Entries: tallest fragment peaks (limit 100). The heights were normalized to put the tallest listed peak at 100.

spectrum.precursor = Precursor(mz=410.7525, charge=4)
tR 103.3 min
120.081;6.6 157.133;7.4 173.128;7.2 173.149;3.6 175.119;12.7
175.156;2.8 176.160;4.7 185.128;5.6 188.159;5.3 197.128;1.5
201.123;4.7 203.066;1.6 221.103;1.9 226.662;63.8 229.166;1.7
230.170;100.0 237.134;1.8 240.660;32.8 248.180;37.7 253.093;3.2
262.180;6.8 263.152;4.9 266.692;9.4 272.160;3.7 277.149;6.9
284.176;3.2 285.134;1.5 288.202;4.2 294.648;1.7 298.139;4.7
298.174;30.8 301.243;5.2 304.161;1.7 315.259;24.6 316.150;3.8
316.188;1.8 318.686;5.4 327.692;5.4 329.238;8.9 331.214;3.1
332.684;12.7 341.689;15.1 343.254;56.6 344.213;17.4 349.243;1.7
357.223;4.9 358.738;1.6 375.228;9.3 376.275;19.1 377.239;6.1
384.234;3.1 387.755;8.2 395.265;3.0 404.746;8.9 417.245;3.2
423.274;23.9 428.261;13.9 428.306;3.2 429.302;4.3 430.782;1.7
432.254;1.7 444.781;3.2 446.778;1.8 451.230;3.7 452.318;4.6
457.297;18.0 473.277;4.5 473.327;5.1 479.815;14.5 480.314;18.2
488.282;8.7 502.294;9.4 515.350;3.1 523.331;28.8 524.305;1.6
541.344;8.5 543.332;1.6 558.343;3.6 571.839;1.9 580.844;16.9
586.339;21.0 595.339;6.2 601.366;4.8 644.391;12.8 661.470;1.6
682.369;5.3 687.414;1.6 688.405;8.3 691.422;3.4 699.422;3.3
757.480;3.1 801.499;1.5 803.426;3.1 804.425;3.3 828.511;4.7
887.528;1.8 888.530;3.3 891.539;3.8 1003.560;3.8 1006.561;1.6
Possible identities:
#1 [+229.1629]-LHDSLAIERK[+229.1629] (very high, 99%)
PTMs: a TMT 6/10/11-plex tag on the N-terminus and a TMT 6/10/11-plex tag on K10
Chemical formula: C67[13C]8H128N18[15N]2O20
Mass error: -0.8 ppm
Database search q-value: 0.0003
Taxon: Homo sapiens
Measured neutral mass: 1638.981 Da
What each peak is: 376.275 y1; 266.692 y2²⁺; 331.214 y3²⁺; 387.755 y4²⁺; 423.274 y5²⁺; 479.815 y6²⁺; 523.331 y7²⁺; 580.844 y8²⁺; 343.254 b1; 480.314 b2; 240.660 b2²⁺; 595.339 b3; 298.174 b3²⁺; 682.369 b4; 341.689 b4²⁺; 515.350 y2-NH3; 644.391 y3-NH3; 757.480 y4-NH3; 828.511 y5-NH3; 571.839 y8-H2O²⁺; 332.684 b4-H2O²⁺; 315.259 a1; 452.318 a2; 272.160 internal-SLA; 298.139 internal-DSL-H2O; 316.150 internal-DSL; 230.170 cleaved tag

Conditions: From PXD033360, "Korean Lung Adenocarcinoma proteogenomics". In terms of species, the sample is from Homo sapiens. Recorded for this sample: material: lung tissue; clinical group: never-smoker lung adenocarcinoma without EGFR or ALK alteration; extract: tryptic peptides, high-pH reversed-phase fraction, global proteome; fraction: 23. Proteins were digested with trypsin. Run on Q Exactive, fragmented with HCD.